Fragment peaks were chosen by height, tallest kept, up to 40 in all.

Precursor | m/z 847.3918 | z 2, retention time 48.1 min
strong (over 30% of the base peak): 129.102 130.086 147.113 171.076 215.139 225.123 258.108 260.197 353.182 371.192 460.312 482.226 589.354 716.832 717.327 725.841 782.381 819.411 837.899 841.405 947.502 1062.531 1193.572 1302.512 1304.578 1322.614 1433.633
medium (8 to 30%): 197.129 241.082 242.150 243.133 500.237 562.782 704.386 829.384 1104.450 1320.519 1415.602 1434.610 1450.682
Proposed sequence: ELQEMDKDDESLIK with an M+1 precursor
Confidence: 0.90
Bond coverage: 13 of 13
Peak identities: 147.113 (y1) | 260.197 (y2) | 460.312 (y4) | 589.354 (y5) | 704.386 (y6) | 819.411 (y7) | 947.502 (y8) | 1062.531 (y9) | 1193.572 (y10) | 1322.614 (y11) | 1450.682 (y12) | 725.841 (y12^2) | 782.381 (y13^2) | 243.133 (b2) | 371.192 (b3) | 500.237 (b4) | 1104.450 (b9) | 1320.519 (b11) | 129.102 (y1-H2O) | 130.086 (y1-NH3) | 716.832 (y12-H2O^2) | 717.327 (y12-NH3^2) | 225.123 (b2-H2O) | 353.182 (b3-H2O) | 482.226 (b4-H2O) | 1302.512 (b11-H2O) | 1415.602 (b12-H2O) | 215.139 (a2) | 837.899 (prec-H2O^2) | 242.150 (int LQ) | 258.108 (int QE)

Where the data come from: The sample analysed here came from Homo sapiens. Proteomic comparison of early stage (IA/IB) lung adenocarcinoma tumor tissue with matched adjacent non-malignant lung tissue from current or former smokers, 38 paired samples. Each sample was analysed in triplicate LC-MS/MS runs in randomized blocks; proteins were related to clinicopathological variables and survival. The sample: material: lung tissue; clinical group: adjacent non-malignant lung tissue; method: nanoLC-MS/MS, Q Exactive Plus, data-dependent, label-free. Protease used: trypsin. The data were collected using HCD fragmentation.